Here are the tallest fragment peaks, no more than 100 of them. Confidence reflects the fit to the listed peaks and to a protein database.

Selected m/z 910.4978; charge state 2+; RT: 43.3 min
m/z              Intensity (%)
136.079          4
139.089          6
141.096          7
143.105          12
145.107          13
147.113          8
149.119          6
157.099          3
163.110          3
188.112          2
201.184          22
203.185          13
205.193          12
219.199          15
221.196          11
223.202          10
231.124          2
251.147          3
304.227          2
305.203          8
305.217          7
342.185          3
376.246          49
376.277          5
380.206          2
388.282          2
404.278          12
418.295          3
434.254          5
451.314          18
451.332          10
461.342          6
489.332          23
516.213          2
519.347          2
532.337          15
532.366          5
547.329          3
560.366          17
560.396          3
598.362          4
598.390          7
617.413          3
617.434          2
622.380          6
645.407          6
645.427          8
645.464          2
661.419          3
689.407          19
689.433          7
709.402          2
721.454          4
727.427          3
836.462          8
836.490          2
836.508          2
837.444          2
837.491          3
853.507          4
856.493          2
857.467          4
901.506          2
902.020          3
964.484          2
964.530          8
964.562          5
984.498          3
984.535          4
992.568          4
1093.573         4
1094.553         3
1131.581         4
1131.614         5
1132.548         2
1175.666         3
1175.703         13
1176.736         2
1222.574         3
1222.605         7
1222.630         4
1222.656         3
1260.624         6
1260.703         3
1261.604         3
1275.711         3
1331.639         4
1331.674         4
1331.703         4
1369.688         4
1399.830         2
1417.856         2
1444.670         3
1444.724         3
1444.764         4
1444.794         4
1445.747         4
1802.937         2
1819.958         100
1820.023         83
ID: (itraq8)-ALAEFQEEFK(itraq8)
P(correct): 0.99
Other candidates: n/a
PTMs: an iTRAQ 8-plex tag on the N-terminus and an iTRAQ 8-plex tag on K10 | Elemental formula: C70[13C]14H130N18[15N]2O24 | Calculated monoisotopic mass: 1818.9977 Da | Mass error: -9.2 ppm | Share of listed intensity explained: 25% | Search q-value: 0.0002 | Source protein: Tetraspanin (TSPAN8, A0ABI7WRJ1) | Organism: Felis catus | Measured neutral mass: 1818.981 Da | Order taken from the database: none
Interpreted peaks:
376.25: b1
451.31: y1
461.34: a2
489.33: b2
532.37: a3
560.37: b3
598.39: y2
661.42: a4
689.41: b4
727.43: y3
836.49: b5
901.51: p-H2O^2+
964.53: b6
984.54: y5
1093.57: b7
1131.61: y6
1222.63: b8
1260.62: y7
1331.67: y8
1369.69: b9
1444.76: y9

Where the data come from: Derived from Felis catus. Proteolytic enzyme: trypsin. Instrument used: TripleTOF 5600.